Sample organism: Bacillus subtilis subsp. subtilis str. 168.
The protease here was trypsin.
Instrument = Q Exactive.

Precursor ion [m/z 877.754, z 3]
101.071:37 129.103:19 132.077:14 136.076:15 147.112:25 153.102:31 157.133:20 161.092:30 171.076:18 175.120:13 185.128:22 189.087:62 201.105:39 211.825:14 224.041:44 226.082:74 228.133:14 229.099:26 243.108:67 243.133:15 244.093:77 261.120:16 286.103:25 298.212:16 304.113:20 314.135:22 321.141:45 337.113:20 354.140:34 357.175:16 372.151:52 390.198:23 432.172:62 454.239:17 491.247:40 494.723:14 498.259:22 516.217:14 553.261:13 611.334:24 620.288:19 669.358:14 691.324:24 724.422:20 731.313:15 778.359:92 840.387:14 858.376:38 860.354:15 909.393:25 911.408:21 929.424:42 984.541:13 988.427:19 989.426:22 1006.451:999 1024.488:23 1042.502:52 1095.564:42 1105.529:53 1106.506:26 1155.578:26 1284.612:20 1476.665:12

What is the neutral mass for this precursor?
Computed: 2630.240 Da. Method: (m/z − 1.00728) × 3.

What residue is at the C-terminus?
Lysine [K].

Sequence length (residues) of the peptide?
Its length is 24 residues.

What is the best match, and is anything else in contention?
{"STDQPTDIALIENQVPMSAETNEK": "99%"}

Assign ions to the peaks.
{"y_1": 147.112, "y_3": 390.198, "y_4": 491.247, "y_5": 620.288, "y_6": 691.324, "y_7": 778.359, "y_8": 909.393, "y_9": 1006.451, "y_10": 1105.529, "y_10^2+": 553.261, "y_13": 1476.665, "b_2": 189.087, "b_3": 304.113, "b_4": 432.172, "b_8": 858.376, "b_9": 929.424, "b_10": 1042.502, "b_11": 1155.578, "b_12": 1284.612, "y_1-H2O": 129.103, "y_9-H2O": 988.427, "y_9-NH3": 989.426, "y_9-H2O^2+": 494.723, "b_2-H2O": 171.076, "b_3-H2O": 286.103, "b_8-H2O": 840.387, "b_9-H2O": 911.408, "b_10-H2O": 1024.488, "a_2": 161.092, "internal IA-CO": 157.133, "internal IA": 185.128, "internal PM-CO": 201.105, "internal QV": 228.133, "internal PM": 229.099, "internal NQ": 243.108, "internal IE": 243.133, "internal DQ": 244.093, "internal IAL": 298.212, "internal PTD": 314.135, "internal ENQ-H2O": 354.140, "internal IEN": 357.175, "internal ENQ": 372.151, "internal PTDIAL": 611.334, "immonium Q": 101.071}

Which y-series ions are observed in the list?
y1, y3, y4, y5, y6, y7, y8, y9, y10 and y13.

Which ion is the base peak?
Peak at m/z 1006.451, assigned y_9: the last 9 residues (PMSAETNEK), charge 1+.

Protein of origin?
Flagellar hook-basal body complex protein FlhO (flhO, P39752), residues 88 to 111.